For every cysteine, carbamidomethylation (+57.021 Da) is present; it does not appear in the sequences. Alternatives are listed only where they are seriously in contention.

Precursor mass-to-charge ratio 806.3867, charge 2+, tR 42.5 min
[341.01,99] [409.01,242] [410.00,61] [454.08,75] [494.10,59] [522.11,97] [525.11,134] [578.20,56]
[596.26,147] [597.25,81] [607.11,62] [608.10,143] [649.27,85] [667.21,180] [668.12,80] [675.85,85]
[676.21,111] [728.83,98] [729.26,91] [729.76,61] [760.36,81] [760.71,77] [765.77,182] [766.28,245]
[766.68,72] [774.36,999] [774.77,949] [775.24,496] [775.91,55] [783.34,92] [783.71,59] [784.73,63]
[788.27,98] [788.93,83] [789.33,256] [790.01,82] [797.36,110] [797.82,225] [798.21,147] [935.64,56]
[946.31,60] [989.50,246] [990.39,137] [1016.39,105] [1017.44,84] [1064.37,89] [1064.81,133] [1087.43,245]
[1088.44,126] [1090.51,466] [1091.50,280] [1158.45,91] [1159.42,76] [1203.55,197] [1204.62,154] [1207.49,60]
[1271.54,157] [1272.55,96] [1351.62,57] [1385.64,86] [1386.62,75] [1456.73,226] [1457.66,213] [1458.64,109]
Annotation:
341.01 y_3
409.01 b_3
410.00 b_3 isotope
454.08 y_4
494.10 a_4
522.11 b_4
525.11 y_5
578.20 y_6-H2O
596.26 y_6
667.21 y_7
668.12 y_7 isotope
675.85 y_13²⁺
728.83 b_14²⁺
797.36 prec-H2O²⁺
989.50 y_10
990.39 y_10 isotope
1016.39 b_9
1017.44 b_9 isotope
1087.43 b_10
1088.44 b_10 isotope
1090.51 y_11
1091.50 y_11 isotope
1158.45 b_11
1159.42 b_11 isotope
1203.55 y_12
1204.62 y_12 isotope
1271.54 b_12
1272.55 b_12 isotope
1385.64 b_13
1386.62 b_13 isotope
1456.73 b_14
1457.66 b_14 isotope
Candidates:
- M[+15.9949]NFITGQHAAALNAH (almost certain, 99%)
Modifications: oxidation on M1; Chemical formula: C69H106N22O21S; Calculated mass: 1610.7624 Da; Precursor error: -2.2 ppm; Bonds covered: 11 of 14; Precursor neutral mass: 1610.759 Da; Peptide ends: one end was not made by the enzyme

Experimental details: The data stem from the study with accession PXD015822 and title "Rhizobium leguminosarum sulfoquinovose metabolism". Material from Rhizobium cf. leguminosarum was analysed. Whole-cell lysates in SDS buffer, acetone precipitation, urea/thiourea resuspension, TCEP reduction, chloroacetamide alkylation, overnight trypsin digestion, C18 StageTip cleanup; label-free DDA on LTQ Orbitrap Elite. Sample conditions: material: whole cell lysate; treatment: sulfoquinovose. Protease: trypsin. Mass spectrometer LTQ Orbitrap Elite, fragmentation CID. Low-resolution MS/MS; allow 0.5 m/z on fragment masses.